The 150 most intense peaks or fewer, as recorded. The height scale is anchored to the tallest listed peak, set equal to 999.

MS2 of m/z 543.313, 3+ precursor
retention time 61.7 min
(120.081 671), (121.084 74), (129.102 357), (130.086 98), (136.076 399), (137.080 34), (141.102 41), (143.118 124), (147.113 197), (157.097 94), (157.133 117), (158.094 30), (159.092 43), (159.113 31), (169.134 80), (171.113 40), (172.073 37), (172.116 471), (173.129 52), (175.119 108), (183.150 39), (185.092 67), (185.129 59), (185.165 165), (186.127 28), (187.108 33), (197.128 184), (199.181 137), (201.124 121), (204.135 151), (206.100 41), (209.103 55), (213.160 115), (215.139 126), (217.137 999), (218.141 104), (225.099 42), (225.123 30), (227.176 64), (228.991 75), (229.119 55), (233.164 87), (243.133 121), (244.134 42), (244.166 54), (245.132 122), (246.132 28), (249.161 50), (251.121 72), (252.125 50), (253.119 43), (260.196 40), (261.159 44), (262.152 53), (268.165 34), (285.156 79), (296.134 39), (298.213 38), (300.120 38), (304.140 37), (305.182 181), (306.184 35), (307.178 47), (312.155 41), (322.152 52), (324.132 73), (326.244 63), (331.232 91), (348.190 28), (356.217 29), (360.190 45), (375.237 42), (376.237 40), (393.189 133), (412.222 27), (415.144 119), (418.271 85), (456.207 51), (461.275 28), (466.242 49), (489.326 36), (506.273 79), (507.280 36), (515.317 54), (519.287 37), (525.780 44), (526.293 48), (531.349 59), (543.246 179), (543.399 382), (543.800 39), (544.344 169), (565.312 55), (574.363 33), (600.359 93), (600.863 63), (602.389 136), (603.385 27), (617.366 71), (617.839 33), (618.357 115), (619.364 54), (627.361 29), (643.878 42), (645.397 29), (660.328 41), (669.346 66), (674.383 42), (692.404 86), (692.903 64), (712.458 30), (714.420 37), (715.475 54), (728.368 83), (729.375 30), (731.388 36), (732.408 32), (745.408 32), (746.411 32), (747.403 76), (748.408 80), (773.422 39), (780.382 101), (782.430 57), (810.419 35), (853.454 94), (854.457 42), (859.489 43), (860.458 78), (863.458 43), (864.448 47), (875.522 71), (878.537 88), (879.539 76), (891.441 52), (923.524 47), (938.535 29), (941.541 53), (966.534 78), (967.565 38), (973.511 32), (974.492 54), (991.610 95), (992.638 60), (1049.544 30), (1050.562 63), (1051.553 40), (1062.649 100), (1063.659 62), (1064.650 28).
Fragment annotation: 147.113 (y1 +K); 204.135 (y2 +G); 305.182 (y3 +T); 418.271 (y4 +L); 531.349 (y5 +L); 602.389 (y6 +A); 715.475 (y7 +L); 878.537 (y8 +Y); 991.610 (y9 +I); 1062.649 (y10 +A); 600.359 (y11++ +H); 643.878 (y12++ +S); 692.404 (y13++ +P); 245.132 (b2 +MI); 129.102 (y1-H2O); 130.086 (y1-NH3); 187.108 (y2-NH3); 201.124 (y4-NH3++); 732.408 (b14-H2O++); 217.137 (a2); 296.134 (SHA internal); 298.213 (LAL internal); 304.140 (PSH-H2O internal); 322.152 (PSH internal); 348.190 (AIY internal); 393.189 (PSHA internal); 461.275 (AIYL internal); 506.273 (PSHAI internal); 136.076 (imm. Y); 137.080 (imm. Y isotope); 218.141 (a2 isotope); 246.132 (b2 isotope); 306.184 (y3 isotope); 507.280 (PSHAI internal isotope); 600.863 (y11++ isotope); 692.903 (y13++ isotope); 879.539 (y8 isotope); 1063.659 (y10 isotope)
Sequence: MIPSHAIYLALLTGK [near certain]
Molecular formula: C76H126N18O19S; Matched intensity: 36%; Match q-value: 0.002; Neutral mass: 1626.917 Da; Residues whose order the peaks leave open: M1-I2

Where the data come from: The sample: organism: Metallosphaera javensis and Candidatus Micrarchaeota ARM-1; material: whole cells; treatment: co-culture with symbiont ARM-1. Cleavage enzyme: trypsin. Tandem mass spectra were obtained on Orbitrap Exploris 480 by means of HCD fragmentation.